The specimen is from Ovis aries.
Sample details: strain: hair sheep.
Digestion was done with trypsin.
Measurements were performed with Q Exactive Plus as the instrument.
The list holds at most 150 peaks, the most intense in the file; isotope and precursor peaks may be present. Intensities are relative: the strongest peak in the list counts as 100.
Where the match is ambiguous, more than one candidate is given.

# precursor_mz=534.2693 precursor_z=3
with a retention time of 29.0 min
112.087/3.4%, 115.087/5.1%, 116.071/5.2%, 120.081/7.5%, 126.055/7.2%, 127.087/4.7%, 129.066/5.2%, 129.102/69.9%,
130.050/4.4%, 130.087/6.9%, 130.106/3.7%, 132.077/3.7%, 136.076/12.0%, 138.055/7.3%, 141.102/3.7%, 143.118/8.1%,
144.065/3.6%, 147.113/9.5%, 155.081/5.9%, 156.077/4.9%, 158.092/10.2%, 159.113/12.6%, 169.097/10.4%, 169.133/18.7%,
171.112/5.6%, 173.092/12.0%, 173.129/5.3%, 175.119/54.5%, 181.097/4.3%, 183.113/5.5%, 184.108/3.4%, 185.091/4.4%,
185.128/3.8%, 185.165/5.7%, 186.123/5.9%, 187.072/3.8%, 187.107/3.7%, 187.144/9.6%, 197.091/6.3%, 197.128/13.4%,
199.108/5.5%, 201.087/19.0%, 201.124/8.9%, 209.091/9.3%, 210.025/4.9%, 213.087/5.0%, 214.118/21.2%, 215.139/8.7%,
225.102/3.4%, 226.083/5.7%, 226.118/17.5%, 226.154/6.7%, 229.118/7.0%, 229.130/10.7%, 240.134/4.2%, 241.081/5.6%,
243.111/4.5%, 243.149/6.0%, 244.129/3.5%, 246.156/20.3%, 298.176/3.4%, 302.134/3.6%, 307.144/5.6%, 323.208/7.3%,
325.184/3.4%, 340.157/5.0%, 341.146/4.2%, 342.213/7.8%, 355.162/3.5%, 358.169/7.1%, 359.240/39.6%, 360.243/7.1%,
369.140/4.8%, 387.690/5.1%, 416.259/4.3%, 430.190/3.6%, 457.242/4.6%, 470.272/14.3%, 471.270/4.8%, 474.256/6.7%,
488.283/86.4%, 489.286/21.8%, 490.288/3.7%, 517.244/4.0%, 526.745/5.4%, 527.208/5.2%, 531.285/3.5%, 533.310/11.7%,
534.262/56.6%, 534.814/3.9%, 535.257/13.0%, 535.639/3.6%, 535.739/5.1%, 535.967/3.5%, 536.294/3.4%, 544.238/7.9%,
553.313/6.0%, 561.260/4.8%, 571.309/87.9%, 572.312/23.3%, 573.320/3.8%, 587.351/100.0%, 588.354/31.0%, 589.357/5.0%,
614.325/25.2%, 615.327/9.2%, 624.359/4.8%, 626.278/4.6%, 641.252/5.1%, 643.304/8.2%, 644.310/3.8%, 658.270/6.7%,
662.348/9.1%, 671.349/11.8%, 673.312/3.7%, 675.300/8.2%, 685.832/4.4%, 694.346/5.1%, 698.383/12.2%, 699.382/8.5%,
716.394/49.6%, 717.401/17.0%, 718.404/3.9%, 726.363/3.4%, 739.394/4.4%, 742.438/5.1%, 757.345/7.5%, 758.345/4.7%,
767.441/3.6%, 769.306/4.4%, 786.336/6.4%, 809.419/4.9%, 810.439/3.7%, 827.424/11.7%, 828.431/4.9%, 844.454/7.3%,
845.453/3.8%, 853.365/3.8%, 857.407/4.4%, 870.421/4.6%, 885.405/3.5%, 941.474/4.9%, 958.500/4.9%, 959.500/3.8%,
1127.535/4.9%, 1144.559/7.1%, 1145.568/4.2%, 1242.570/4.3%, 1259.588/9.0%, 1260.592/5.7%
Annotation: {"112.087": "imm R-17", "158.092": "y1-17", "175.119": "y1", "185.128": "internal-IA", "186.123": "a2", "187.072": "internal-GE", "197.091": "b2-17", "201.124": "internal-EV-28", "214.118": "b2", "229.118": "internal-EV", "229.130": "y2-17", "244.129": "internal-KD", "246.156": "y2", "325.184": "b3-17", "342.213": "b3", "359.240": "y3", "360.243": "y3 isotope", "430.190": "internal-KDGE", "457.242": "b4", "470.272": "y4-18", "488.283": "y4", "489.286": "y4 isotope", "490.288": "y4 2nd isotope", "587.351": "y5", "588.354": "y5 isotope", "589.357": "y5 2nd isotope", "626.278": "b6-17", "643.304": "b6", "644.310": "b6 isotope", "685.832": "y12-17^2", "694.346": "y12^2", "698.383": "y6-18", "699.382": "y6-18 isotope", "716.394": "y6", "717.401": "y6 isotope", "718.404": "y6 2nd isotope", "757.345": "b7", "758.345": "b7 isotope", "827.424": "y7-17", "828.431": "y7-17 isotope", "844.454": "y7", "845.453": "y7 isotope", "857.407": "a8", "885.405": "b8", "941.474": "y8-17", "958.500": "y8", "959.500": "y8 isotope", "1127.535": "y10-17", "1144.559": "y10", "1145.568": "y10 isotope", "1242.570": "b11", "1259.588": "y11", "1260.592": "y11 isotope"}
Leading candidate: VNKDGENQEVEIAR [very high, 99%]
Mods: none
Precursor error: +0.5 ppm
Bond coverage: 11 of 13
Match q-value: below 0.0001
Residues the ladder does not order: V1-N2, G5-E6